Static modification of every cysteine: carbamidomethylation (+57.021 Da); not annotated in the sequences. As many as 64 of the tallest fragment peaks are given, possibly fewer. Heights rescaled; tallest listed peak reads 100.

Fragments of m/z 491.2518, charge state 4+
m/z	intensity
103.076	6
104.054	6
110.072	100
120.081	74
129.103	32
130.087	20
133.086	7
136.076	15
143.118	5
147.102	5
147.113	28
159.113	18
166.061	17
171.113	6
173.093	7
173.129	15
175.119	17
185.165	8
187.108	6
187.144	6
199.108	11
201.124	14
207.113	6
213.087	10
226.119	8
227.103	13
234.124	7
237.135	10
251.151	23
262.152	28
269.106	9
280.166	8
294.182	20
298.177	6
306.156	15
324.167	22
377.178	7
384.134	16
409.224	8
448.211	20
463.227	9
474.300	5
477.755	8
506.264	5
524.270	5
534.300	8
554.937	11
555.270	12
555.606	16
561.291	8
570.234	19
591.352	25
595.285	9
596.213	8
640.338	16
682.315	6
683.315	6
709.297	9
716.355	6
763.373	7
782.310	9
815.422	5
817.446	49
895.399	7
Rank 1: LSVHMDPDIHPEPTVFK, 99%
Elemental formula: C89H136N22O26S
Precursor error: +3.3 ppm
Matched intensity: 72%
Cleavages seen: 10 of 16
Neutral mass: 1960.978 Da
Residues whose order the peaks leave open: L1-S2, M5-D6, P7-D8, P11-E12, P13-V15
What each peak is: 110.072 -> imm H, 120.081 -> imm F, 817.446 -> y7, 129.103 -> y1-18, 147.113 -> y1, 591.352 -> y5, 251.151 -> internal-IH, 324.167 -> internal-SVH, 294.182 -> y2, 130.087 -> y1-17, 159.113 -> internal-SV-28, 384.134 -> internal-HMD, 640.338 -> y11^2+, 555.606 -> y14^3+ M+2, 173.129 -> a2, 306.156 -> internal-SVH-18, 201.124 -> b2, 227.103 -> internal-PE, 555.270 -> y14^3+ M+1, 199.108 -> internal-PT, 554.937 -> y14^3+, 213.087 -> internal-DP, 237.135 -> internal-VH, 463.227 -> internal-PDIH, 269.106 -> internal-HM, 477.755 -> y8^2+, 409.224 -> y7^2+, 534.300 -> y9^2+, 280.166 -> internal-PTV-18, 895.399 -> b8, 763.373 -> y13^2+, 683.315 -> b6, 298.177 -> internal-PTV, 187.108 -> internal-SV, 104.054 -> imm M, 171.113 -> internal-PT-28, 524.270 -> internal-PEPTV

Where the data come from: The sample derives from Homo sapiens. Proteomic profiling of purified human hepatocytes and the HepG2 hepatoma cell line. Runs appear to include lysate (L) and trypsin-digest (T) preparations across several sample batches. The sample: method: Q Exactive, LC-MS/MS. Method used for fragmentation: HCD.